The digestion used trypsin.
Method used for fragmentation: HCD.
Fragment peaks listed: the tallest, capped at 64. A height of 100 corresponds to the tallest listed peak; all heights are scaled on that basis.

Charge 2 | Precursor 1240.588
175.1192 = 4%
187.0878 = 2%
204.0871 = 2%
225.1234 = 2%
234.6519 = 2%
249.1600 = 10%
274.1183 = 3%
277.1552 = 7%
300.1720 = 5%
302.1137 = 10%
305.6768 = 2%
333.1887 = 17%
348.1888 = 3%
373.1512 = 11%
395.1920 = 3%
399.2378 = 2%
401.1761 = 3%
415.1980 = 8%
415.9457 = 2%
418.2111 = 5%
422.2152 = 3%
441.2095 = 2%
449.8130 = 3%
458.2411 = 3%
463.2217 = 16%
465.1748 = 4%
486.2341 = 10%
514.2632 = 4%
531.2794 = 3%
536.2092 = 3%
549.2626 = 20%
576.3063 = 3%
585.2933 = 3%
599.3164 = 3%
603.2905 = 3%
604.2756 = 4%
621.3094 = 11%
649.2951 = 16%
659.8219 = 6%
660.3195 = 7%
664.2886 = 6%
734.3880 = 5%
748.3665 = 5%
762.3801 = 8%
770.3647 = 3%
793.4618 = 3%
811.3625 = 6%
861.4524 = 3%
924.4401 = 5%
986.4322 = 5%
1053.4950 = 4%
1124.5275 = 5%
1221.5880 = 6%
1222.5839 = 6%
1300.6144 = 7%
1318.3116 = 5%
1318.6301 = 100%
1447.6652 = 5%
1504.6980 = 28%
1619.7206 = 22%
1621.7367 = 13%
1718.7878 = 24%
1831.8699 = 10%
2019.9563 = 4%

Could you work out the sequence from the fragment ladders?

Charge 2+ and m/z 1240.588 put the neutral mass of the precursor at 2479.161 Da.

y ladder (C-terminus first), start = water + proton (19.018):
y1 175.1192: +156.1014 = R
y3 333.1887: +158.0695 = perhaps A + S, or G + T (order unknown)
y5 549.2626: +216.0739 = perhaps D + T, or E + S (order unknown)
y6 664.2886: +115.0260 = D
y7 811.3625: +147.0739 = F
y8 924.4401: +113.0776 = L/I
y9 1053.4950: +129.0549 = E
y10 1124.5275: +71.0325 = A
y11 1221.5880: +97.0605 = P
y12 1318.6301: +97.0421 = P
y13 1447.6652: +129.0351 = E
y14 1504.6980: +57.0328 = G
y15 1619.7206: +115.0226 = D
y16 1718.7878: +99.0672 = V
y17 1831.8699: +113.0821 = L/I
Step from the last y ion to MH+: 648.30 = an unread stretch

Stepping through the b ions from the N-terminus, beginning from a proton (1.007):
b2 277.1552: +276.1479 = perhaps L/I + Y (order unknown)
b3 348.1888: +71.0336 = A
b4 463.2217: +115.0329 = D
b5 649.2951: +186.0734 = W
b6 762.3801: +113.0850 = L/I
b7 861.4524: +99.0723 = V

The steps fix {276.1479}ADWLVDGEPPAELFD{216.0739}{158.0695}R, where a mass stands for residues that they leave open. Read L as L or I.

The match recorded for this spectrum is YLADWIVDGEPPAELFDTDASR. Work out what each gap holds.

YL accounts for the 276.1479 gap (calc. 276.147).
TD accounts for the 216.0739 gap (calc. 216.075).
AS accounts for the 158.0695 gap (calc. 158.069).
The peptide's calculated mass is 2479.154 Da.

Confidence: very high
Fragment assignments:
175.1192,y1
249.1600,a2
274.1183,internal DW-CO
277.1552,b2
300.1720,internal WI
302.1137,internal DW
333.1887,y3
348.1888,b3
373.1512,internal ADW
395.1920,internal EPPA
399.2378,internal WIV
415.1980,internal DWI
463.2217,b4
486.2341,internal LADW
514.2632,internal DWIV
549.2626,y5
649.2951,b5
659.8219,y12^2
660.3195,y12^2 iso1
664.2886,y6
734.3880,a6
762.3801,b6
811.3625,y7
861.4524,b7
924.4401,y8
1053.4950,y9
1124.5275,y10
1221.5880,y11
1222.5839,y11 iso1
1300.6144,y12-H2O
1318.6301,y12
1447.6652,y13
1504.6980,y14
1619.7206,y15
1718.7878,y16
1831.8699,y17